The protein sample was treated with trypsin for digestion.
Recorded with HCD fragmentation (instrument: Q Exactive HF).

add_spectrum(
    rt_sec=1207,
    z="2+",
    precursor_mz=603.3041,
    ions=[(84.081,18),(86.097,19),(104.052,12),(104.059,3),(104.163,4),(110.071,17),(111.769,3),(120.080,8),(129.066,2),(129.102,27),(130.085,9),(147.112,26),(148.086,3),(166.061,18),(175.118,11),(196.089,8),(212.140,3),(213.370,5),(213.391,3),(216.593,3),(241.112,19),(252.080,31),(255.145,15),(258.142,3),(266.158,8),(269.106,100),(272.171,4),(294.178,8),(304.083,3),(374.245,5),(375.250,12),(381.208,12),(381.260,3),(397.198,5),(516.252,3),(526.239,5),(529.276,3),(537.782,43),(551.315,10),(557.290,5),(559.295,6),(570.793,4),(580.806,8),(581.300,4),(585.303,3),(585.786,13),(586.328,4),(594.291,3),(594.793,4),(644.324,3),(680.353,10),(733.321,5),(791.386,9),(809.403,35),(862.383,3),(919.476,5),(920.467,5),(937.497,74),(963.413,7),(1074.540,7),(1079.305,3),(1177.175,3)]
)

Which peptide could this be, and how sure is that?
MHKEEGLSFK 99%

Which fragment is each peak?
- K-NH3 immonium, 84.081
- L/I immonium, 86.097
- M immonium, 104.052
- H immonium, 110.071
- F immonium, 120.080
- y(1)-H2O, 129.102
- y(1)-NH3, 130.085
- y(1), 147.112
- a(2), 241.112
- int KE, 258.142
- int HK, 266.158
- b(2), 269.106
- y(2), 294.178
- y(3), 381.208
- b(3), 397.198
- b(4), 526.239
- y(9)-NH3^2+, 529.276
- y(9)^2+, 537.782
- y(5), 551.315
- precursor-H2O^2+, 594.291
- precursor-NH3^2+, 594.793
- y(6), 680.353
- y(7)-H2O, 791.386
- y(7), 809.403
- y(8)-H2O, 919.476
- y(8)-NH3, 920.467
- y(8), 937.497
- y(9), 1074.540

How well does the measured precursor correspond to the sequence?
The m/z calculates to 603.3028, so the error is +2.2 ppm.